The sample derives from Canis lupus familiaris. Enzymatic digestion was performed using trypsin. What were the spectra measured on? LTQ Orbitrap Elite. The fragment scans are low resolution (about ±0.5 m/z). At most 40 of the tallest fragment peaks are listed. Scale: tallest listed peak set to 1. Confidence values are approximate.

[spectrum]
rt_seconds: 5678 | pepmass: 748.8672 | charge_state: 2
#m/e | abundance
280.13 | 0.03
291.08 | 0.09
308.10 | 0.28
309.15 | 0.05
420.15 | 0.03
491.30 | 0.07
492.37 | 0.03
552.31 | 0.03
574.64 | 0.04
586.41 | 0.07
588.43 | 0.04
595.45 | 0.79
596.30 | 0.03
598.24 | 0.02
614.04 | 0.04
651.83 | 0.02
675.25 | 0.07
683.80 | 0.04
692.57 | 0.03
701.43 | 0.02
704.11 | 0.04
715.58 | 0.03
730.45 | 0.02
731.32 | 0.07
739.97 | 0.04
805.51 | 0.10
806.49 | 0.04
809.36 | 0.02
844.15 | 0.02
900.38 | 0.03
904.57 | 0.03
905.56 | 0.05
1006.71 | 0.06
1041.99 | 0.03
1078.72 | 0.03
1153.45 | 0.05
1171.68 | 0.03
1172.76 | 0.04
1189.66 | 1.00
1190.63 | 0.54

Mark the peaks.
mz,ion
420.15,y3
491.30,y4
805.51,y7
904.57,y8
1189.66,y11
595.45,y11^2
308.10,b2
1171.68,y11-H2O
291.08,b2-NH3
280.13,a2
739.97,p-H2O^2
1190.63,y11 M+1

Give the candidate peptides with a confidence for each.
FC(+57.02)PSTVNSLAC(+57.02)LK
Match probability: 99%

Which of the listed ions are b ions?
b2.

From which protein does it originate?
NPC1 like intracellular cholesterol transporter 1 (NPC1L1, A0A8C0TPF8), residues 979 to 991.

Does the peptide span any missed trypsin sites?
No, none.

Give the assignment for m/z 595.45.
You are looking at y11^2 at m/z 595.45, which corresponds to the last 11 residues (PSTVNSLACLK), charge 2+.